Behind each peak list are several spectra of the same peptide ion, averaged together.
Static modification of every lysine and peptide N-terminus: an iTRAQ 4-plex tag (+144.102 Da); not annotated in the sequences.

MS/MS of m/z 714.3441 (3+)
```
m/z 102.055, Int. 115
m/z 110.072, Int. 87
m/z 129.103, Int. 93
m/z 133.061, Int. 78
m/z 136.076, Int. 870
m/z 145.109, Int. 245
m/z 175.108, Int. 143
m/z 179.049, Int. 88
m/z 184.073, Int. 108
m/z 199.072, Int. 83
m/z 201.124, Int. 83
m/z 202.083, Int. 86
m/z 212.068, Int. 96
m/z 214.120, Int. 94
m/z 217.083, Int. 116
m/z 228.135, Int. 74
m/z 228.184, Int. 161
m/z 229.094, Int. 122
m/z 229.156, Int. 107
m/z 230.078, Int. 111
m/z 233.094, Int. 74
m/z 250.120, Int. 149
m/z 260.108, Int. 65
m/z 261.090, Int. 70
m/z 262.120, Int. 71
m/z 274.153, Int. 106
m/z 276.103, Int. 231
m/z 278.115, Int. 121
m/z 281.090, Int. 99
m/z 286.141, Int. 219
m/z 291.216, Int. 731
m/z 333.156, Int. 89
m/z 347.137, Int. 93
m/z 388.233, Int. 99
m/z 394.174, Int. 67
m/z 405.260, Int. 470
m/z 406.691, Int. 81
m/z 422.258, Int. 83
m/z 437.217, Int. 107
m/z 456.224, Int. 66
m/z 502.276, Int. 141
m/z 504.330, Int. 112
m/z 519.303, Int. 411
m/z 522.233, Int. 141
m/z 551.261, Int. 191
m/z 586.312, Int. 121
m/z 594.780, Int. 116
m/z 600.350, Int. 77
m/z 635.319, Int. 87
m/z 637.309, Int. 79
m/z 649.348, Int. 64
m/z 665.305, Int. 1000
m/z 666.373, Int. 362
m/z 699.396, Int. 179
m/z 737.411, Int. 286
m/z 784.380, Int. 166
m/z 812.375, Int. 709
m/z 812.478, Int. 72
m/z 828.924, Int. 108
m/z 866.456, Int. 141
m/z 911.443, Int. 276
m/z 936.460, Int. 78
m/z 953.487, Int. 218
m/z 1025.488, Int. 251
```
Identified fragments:
ion	m/z
imm E	102.055
imm Y	136.076
cleaved tag	145.109
internal SE-H2O	199.072
internal VN	214.120
internal SE	217.083
internal NN	229.094
internal YN-CO	250.120
internal NF	262.120
b1	274.153
internal YN	278.115
y1	291.216
internal AFN	333.156
y2-NH3	388.233
y2	405.260
b2	437.217
y3-NH3	502.276
y3	519.303
b3	551.261
a4	637.309
y4-NH3	649.348
b4	665.305
y4	666.373
y5	737.411
a5	784.380
b5	812.375
y6	866.456
b6	911.443
y7-NH3	936.460
y7	953.487
b7	1025.488
Top candidate: EYNNFVNYSEAFNNK
Match probability: 0.99
Could also be: nothing close
Modified residues: only the fixed ones; Molecular formula: C91[13C]6H137N23[15N]2O30; Theoretical neutral mass: 2140.0105 Da; Explained intensity: 70%; Backbone bonds with an ion: 14 of 14; Order taken from the database: none

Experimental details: The sample comes from Plasmodium falciparum. Fragmentation was carried out by HCD.